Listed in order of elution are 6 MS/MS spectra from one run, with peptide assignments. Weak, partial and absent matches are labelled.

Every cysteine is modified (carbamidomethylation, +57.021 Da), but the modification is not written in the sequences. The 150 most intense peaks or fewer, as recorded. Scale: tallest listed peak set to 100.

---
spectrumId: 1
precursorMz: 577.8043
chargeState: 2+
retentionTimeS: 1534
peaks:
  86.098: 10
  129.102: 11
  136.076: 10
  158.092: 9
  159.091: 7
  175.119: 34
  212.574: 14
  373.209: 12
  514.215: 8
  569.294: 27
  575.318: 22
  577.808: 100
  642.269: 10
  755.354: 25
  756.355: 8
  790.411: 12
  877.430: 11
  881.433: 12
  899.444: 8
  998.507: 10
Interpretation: RVQNYYGVR
Match confidence: 0.90
Share of listed intensity explained: 58%; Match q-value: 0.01; Order not shown by the fragments: Q3-G7
Fragment annotation: 175.119 is y(1) +R | 899.444 is y(7) | 998.507 is y(8) +V | 881.433 is b(7) | 158.092 is y(1)-NH3 | 569.294 is precursor-NH3^2 | 577.808 is precursor^2 | 136.076 is imm(Y)
Likely interfering peptide: TM(ox)GHAGAIVSGSAGTAQAK (3+, m/z 577.62): 575.318 is y(6) | 642.269 is b(7) | 755.354 is b(8) | 790.411 is y(9)

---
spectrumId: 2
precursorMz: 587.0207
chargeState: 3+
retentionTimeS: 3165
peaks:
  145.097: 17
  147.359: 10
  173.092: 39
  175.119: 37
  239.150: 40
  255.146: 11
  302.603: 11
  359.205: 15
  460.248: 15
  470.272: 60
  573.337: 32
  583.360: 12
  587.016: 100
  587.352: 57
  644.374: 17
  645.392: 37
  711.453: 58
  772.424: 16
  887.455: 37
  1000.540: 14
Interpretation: VRVDIHTARPGIVIGR
Match confidence: 0.90
Share of listed intensity explained: 52%; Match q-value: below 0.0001; Order not shown by the fragments: V1-D4, H6-R9, G11-G15
Fragment annotation: 175.119 is y(1) +R | 711.453 is y(7) | 645.392 is y(12)^2 | 470.272 is b(4) | 583.360 is b(5) +I | 573.337 is b(10)^2 | 239.150 is b(2)-NH3 | 145.097 is int. TA-CO | 173.092 is int. TA

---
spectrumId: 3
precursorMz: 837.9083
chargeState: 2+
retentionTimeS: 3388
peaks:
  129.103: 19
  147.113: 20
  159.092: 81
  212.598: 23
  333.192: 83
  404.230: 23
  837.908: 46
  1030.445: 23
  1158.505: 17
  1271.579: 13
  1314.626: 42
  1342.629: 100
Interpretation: SDENLAREDQLAWK
Match confidence: 0.90
Share of listed intensity explained: 95%; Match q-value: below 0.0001; Order not shown by the fragments: S1-D9
Fragment annotation: 147.113 is y(1) +K | 333.192 is y(2) +W | 404.230 is y(3) +A | 1030.445 is b(9) | 1158.505 is b(10) +Q | 1271.579 is b(11) +L | 1342.629 is b(12) +A | 129.103 is y(1)-H2O | 1314.626 is a(12) | 837.908 is precursor^2 | 159.092 is imm(W)

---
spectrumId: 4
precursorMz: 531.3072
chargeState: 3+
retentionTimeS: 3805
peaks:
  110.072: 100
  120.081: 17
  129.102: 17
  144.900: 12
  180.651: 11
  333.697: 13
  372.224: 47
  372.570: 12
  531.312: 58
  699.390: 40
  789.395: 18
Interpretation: RQFGPLHLGTLPAGK
Match confidence: 0.60
Fragment annotation: 372.224 is y(4) | 699.390 is b(6) | 129.102 is y(1)-H2O | 110.072 is imm(H) | 120.081 is imm(F)

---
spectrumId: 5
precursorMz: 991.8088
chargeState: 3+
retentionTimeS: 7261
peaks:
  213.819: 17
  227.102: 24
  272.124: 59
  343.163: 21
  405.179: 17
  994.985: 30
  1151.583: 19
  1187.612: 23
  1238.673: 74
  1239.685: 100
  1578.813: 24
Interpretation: VGDAEEAAELFGDVLQREEEAEVPAGSR
Match confidence: 0.60
Fragment annotation: 994.985 is y(18)^2 | 1151.583 is y(21)^2 +AEL | 272.124 is b(3) +VGD | 343.163 is b(4) +A

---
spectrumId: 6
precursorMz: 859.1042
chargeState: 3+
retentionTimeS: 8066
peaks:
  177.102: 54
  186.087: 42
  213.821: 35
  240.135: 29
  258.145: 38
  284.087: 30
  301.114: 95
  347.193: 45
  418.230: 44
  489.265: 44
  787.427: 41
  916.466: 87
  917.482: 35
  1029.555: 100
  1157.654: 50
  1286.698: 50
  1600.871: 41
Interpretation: ANDM(ox)SSQLLEAIEKLEAEVAAAQK
Match confidence: 0.90
Share of listed intensity explained: 62%; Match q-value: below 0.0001; From protein: DNA repair ATPase (MLI01_19190, A0A4Y4B9R2); Order not shown by the fragments: A1-N2, M4-I12, A17-K24
Fragment annotation: 787.427 is y(8) | 916.466 is y(9) +E | 1029.555 is y(10) +L | 1157.654 is y(11) +K | 1286.698 is y(12) +E | 186.087 is b(2) +AN | 301.114 is b(3) +D | 258.145 is y(2)-NH3 | 284.087 is b(3)-NH3

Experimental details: The analysed material came from Microbacterium sp. Proteins separated briefly by SDS-PAGE, excised as polyacrylamide bands, trypsin-digested; peptides analysed by nanoLC-MS/MS on a Q Exactive HF with a 180-min gradient. Conditions of this sample: strain: Viu2A. Digestion was done with trypsin. These spectra were measured on Q Exactive HF.